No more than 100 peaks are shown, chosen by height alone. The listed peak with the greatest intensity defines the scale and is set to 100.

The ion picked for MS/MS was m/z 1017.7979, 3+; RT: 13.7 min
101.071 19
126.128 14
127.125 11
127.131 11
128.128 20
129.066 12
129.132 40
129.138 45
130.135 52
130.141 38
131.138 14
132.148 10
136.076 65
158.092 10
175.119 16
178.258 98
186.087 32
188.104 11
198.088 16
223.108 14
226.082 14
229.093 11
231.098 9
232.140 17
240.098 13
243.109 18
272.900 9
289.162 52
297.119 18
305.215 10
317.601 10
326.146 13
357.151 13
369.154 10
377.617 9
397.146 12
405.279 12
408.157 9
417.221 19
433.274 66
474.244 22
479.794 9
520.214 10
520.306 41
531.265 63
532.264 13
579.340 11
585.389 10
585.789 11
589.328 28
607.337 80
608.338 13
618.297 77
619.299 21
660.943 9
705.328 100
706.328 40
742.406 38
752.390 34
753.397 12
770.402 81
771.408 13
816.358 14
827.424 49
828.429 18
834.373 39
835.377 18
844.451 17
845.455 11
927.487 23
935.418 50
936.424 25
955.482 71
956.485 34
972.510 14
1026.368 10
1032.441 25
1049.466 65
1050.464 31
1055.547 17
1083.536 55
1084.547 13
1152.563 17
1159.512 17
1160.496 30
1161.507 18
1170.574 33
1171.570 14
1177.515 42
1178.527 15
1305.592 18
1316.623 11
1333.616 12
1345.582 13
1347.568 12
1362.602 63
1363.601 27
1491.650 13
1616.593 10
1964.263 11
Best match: [TMTpro]-QSSYGQQSYNNQGQQNTESSGGQGGR (prob. 99%)
Formula: C115[13C]7H188N40[15N]2O50; Calculated monoisotopic mass: 3050.3635 Da; Precursor mass error: +2.7 ppm; Share of listed intensity explained: 84%; Residues the ladder does not order: Y9-Q12
Fragment ions:
- immonium Q, 101.071
- reporter ion, 126.128
- reporter ion, 127.125
- reporter ion, 127.131
- reporter ion, 128.128
- reporter ion, 129.132
- reporter ion, 129.138
- reporter ion, 130.135
- reporter ion, 130.141
- reporter ion, 131.138
- reporter ion, 132.148
- immonium Y, 136.076
- y1-NH3, 158.092
- y1, 175.119
- internal-GQ, 186.087
- internal-NN, 229.093
- internal-TE, 231.098
- y2, 232.140
- internal-NQ, 243.109
- y3, 289.162
- tag ion, 305.215
- internal-NNQ, 357.151
- a1, 405.279
- y4, 417.221
- b1, 433.274
- y5, 474.244
- internal-YNNQ, 520.214
- b2, 520.306
- y6, 531.265
- y6 isotope, 532.264
- a3, 579.340
- b3-H2O, 589.328
- b3, 607.337
- b3 isotope, 608.338
- y7, 618.297
- y7 isotope, 619.299
- y8, 705.328
- y8 isotope, 706.328
- a4, 742.406
- b4-H2O, 752.390
- b4-H2O isotope, 753.397
- b4, 770.402
- b4 isotope, 771.408
- y9-H2O, 816.358
- b5, 827.424
- b5 isotope, 828.429
- y9, 834.373
- y9 isotope, 835.377
- a6, 927.487
- y10, 935.418
- y10 isotope, 936.424
- b6, 955.482
- b6 isotope, 956.485
- y11-NH3, 1032.441
- y11, 1049.466
- y11 isotope, 1050.464
- a7, 1055.547
- b7, 1083.536
- b7 isotope, 1084.547
- b8-H2O, 1152.563
- y12-H2O, 1159.512
- y12-NH3, 1160.496
- y12-NH3 isotope, 1161.507
- b8, 1170.574
- b8 isotope, 1171.570
- y12, 1177.515
- y12 isotope, 1178.527
- y13, 1305.592
- b9-NH3, 1316.623
- y14-NH3, 1345.582
- y14, 1362.602
- y14 isotope, 1363.601

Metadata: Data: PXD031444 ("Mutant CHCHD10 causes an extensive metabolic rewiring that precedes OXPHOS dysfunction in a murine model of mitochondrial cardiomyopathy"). The origin of the sample is Mus musculus. Conditions of this sample: material: heart. Enzyme used for proteolysis: trypsin. How were the spectra acquired? On Orbitrap Fusion Lumos, using HCD.